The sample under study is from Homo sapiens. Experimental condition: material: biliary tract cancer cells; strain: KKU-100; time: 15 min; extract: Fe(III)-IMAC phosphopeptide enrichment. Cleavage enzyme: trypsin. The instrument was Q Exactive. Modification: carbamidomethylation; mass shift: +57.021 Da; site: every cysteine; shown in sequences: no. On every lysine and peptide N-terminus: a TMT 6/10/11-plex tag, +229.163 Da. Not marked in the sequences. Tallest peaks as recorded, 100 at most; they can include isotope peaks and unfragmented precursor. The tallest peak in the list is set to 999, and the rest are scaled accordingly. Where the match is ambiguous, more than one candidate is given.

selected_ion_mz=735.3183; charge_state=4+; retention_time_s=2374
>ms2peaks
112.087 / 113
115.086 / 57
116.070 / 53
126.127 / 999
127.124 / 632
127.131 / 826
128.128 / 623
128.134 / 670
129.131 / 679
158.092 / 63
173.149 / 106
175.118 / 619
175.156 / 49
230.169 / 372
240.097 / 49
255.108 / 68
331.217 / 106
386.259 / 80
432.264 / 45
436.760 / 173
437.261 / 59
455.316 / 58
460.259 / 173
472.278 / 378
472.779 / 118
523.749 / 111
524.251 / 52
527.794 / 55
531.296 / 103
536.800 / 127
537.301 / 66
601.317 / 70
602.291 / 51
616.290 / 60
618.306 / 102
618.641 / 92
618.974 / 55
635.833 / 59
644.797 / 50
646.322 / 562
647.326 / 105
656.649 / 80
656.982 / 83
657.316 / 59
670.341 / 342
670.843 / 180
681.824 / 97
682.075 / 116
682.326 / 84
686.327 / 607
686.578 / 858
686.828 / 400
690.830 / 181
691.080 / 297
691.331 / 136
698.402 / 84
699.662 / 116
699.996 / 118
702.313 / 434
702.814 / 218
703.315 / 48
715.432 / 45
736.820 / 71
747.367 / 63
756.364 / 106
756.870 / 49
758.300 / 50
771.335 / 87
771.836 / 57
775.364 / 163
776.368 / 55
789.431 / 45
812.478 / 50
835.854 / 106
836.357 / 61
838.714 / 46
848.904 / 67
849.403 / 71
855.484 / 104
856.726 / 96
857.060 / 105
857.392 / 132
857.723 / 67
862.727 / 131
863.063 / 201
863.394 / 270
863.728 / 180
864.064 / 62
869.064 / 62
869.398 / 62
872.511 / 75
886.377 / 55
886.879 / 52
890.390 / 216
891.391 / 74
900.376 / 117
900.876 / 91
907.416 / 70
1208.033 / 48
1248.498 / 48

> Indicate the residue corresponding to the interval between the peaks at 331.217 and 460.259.
Gap: 129.042 | Match: glutamate (E) | Residue mass: 129.043

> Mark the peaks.
y1 175.118, y5 872.511, y5 2+ 436.760, y6 2+ 472.278, y7 2+ 536.800, y8 2+ 601.317, b1 331.217, b2 460.259, b3 531.296, b4 646.322, b5 775.364, b6 890.390, b7 2+ 523.749, b9 2+ 616.290, b10 2+ 644.797, b11 2+ 702.313, y1-NH3 158.092, y5-NH3 855.484, y7-H2O 2+ 527.794, y9-H3PO4 2+ 635.833, a2 432.264, a5 747.367, internal-PKQD 698.402, imm. R-NH3 112.087, cleaved tag 230.169, tag reporter 126.127, tag reporter 127.124, tag reporter 127.131, tag reporter 128.128, tag reporter 128.134, tag reporter 129.131, y5 2+ iso1 437.261, y6 2+ iso1 472.779, b7 2+ iso1 524.251, y7 2+ iso1 537.301, b4 iso1 647.326, b11 2+ iso1 702.814, b11 2+ iso2 703.315, b5 iso1 776.368, b6 iso1 891.391

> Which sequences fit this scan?
  TEADEDRGQGDS(ph)S(ph)EEAPKQDR: very strong

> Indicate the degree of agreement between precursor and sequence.
The theoretical value, m/z 735.3181, yields a relative error of +0.3 ppm.

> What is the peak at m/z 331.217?
The peak at m/z 331.217 is b1: the first residue (T), charge 1+.